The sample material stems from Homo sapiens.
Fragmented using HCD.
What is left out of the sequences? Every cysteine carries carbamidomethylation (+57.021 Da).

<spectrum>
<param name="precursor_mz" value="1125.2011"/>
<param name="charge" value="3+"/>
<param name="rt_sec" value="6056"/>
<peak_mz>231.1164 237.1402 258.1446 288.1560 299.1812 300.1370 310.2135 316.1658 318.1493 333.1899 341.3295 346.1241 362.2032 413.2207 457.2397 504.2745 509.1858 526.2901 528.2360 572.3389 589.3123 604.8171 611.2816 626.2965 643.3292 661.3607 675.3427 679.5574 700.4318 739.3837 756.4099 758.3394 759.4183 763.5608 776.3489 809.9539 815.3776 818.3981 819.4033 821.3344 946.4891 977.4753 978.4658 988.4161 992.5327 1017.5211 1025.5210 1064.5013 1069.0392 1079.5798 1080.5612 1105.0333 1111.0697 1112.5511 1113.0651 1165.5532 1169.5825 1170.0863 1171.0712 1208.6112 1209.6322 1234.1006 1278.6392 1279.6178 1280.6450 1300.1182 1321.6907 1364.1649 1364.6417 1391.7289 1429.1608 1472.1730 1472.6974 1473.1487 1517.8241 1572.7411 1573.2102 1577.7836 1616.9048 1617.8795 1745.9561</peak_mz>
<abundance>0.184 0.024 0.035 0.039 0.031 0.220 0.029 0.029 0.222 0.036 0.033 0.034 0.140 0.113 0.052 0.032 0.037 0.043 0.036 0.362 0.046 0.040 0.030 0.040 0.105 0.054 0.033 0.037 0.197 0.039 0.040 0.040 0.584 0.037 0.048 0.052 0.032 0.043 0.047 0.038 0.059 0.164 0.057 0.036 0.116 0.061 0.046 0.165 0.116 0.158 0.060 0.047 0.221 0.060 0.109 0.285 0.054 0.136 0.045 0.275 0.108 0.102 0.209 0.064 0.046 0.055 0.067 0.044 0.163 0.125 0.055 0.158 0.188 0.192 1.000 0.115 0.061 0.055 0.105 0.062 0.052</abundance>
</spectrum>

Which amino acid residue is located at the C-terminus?
Lysine, written K.

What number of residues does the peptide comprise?
30 amino acid residues.

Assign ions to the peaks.
y3 +SQK	362.2032
y5 +PI	572.3389
y6 +K	700.4318
y8 +YE	992.5327
y9 +S	1079.5798
y10 +E	1208.6112
y10++	604.8171
y11 +I	1321.6907
y11++	661.3607
y13 +PV	1517.8241
y13++	759.4183
y14 +V	1616.9048
y18++	1025.5210
y19++ +S	1069.0392
y20++ +S	1112.5511
y21++ +N	1169.5825
y22++ +E	1234.1006
y24++ +EM	1364.1649
y26++ +SE	1472.1730
b2 +MV	231.1164
b3 +S	318.1493
b7	776.3489
y2-NH3	258.1446
b3-H2O	300.1370
b4-H2O	413.2207
b7-H2O	758.3394
SLS internal	288.1560
PVI internal	310.2135
SEE internal	346.1241
ESYE internal	509.1858
PVIES internal	526.2901
y21++ M+1	1170.0863

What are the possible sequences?
MVSLSEEMENSSSSMQVPVIESYEKPISQK, almost certain

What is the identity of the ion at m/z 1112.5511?
Ion y20++ is the peak at m/z 1112.5511: the last 20 residues (SSSSMQVPVIESYEKPISQK), charge 2+.

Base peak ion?
m/z 1517.8241 is y13: the last 13 residues (PVIESYEKPISQK), charge 1+.